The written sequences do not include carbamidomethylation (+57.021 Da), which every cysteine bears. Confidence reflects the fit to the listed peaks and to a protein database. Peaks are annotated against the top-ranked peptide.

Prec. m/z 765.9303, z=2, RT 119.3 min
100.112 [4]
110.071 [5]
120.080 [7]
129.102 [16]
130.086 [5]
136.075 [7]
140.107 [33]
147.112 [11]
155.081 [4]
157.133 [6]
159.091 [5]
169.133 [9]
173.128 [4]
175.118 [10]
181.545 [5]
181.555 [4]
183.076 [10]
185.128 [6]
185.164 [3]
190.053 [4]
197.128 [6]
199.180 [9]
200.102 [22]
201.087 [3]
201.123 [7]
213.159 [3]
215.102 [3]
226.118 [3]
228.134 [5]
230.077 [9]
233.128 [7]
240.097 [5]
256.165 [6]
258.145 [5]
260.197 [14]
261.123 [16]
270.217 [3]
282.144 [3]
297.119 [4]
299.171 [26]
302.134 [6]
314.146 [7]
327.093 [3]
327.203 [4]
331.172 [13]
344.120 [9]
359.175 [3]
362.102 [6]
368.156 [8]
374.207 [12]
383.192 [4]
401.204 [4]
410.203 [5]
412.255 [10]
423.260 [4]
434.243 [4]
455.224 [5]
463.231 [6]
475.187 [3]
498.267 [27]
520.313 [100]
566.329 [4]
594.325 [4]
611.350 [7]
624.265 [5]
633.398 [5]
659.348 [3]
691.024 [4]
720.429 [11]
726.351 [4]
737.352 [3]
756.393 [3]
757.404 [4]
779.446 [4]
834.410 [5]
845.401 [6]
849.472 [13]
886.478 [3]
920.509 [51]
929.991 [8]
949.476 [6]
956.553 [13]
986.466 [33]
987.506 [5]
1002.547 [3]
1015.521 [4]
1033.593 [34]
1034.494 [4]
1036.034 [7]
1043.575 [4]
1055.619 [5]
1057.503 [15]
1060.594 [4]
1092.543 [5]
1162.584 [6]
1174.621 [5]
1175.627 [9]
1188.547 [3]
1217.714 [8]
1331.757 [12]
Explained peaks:
ion	m/z
y4	520.313
y8	920.509
y9	1033.593
b4	498.267
int. NK(+56.03)	299.171
b2	200.102
int. PY	261.123
y1-18	129.102
y2	260.197
y7	849.472
int. IPY	374.207
y11	1331.757
y1	147.112
y6	720.429
int. NK(+56.03)I	412.255
b2-17	183.076
y10	1217.714
b5	611.350
int. PY-28	233.128
b3	314.146
Imm-Y	136.075
int. SI	201.123
int. IA	185.128
int. IA-28	157.133
y5	633.398
y1-17	130.086
y3	423.260
int. SI-28	173.128
int. IAES	401.204
b3-17	297.119
b5-17	594.325
int. AE	201.087
Top candidate: AQNK(+56.03)IAESIPYLK
Probability: 0.90
Modifications: propionylation on K4; Chemical formula: C70H115N17O21; Monoisotopic mass: 1529.8453 Da; Precursor mass error: +0.5 ppm; Explained intensity: 53%; Bond coverage: 11 of 12; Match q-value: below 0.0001; Source protein: Aspartyl/asparaginyl beta-hydroxylase (ASPH, Q12797); Protein positions: 500-512; Protein's organism: Homo sapiens; Residues whose order the peaks leave open: A1-Q2

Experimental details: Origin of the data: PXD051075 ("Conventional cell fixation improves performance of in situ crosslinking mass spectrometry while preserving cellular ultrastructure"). The study covers Escherichia coli and Homo sapiens. Cleaved with trypsin. Spectra from Orbitrap Eclipse, fragmentation method HCD.